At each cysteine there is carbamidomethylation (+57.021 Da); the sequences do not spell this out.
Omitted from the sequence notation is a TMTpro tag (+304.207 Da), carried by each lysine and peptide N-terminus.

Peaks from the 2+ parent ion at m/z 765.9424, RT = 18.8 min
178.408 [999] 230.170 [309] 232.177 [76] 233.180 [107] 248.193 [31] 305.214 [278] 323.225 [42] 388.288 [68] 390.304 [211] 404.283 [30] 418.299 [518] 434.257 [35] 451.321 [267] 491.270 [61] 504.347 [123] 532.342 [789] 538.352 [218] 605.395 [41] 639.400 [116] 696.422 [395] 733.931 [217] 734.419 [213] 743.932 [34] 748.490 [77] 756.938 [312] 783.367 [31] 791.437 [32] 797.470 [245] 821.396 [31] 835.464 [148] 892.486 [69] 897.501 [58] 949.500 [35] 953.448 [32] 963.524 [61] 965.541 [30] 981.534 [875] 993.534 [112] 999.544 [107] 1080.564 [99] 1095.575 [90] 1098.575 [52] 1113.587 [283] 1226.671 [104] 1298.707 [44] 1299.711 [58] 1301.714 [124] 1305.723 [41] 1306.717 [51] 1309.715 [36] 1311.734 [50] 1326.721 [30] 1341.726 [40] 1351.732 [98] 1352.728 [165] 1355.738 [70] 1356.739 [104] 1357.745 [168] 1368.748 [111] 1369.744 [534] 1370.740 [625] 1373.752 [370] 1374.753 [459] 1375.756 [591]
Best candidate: LNW[Oxidation]TGTSK, probability 90%
Modified residues: oxidation on W3; Molecular formula: C56[13C]14H113N13[15N]4O20; Precursor error: +0.2 ppm; Intensity explained: 47%; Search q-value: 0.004; Precursor neutral mass: 1529.870 Da; Residues the ladder does not order: none
Fragment assignments: 451.321 y1; 538.352 y2; 639.400 y3; 696.422 y4; 797.470 y5; 999.544 y6; 1113.587 y7; 418.299 b1; 532.342 b2; 734.419 b3; 835.464 b4; 892.486 b5; 993.534 b6; 1080.564 b7; 981.534 y6-18; 491.270 y6-18^2; 1095.575 y7-18; 390.304 a1; 504.347 a2; 965.541 a6; 756.938 precursor-18^2; 305.214 cleaved tag

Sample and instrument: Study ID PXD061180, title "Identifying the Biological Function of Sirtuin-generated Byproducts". The sample analysed here came from Homo sapiens. The sample: strain: HCT116; material: cell lysate; extract: soluble fraction after 48-58 °C heat gradient; multiplexed treatments: water control, O-acetyl-ADP-ribose, ADP-ribose, nicotinamide, NAD, AMP (1 mM each). Protease used: trypsin. Fragment spectra were generated by HCD and measured on Orbitrap Fusion Lumos.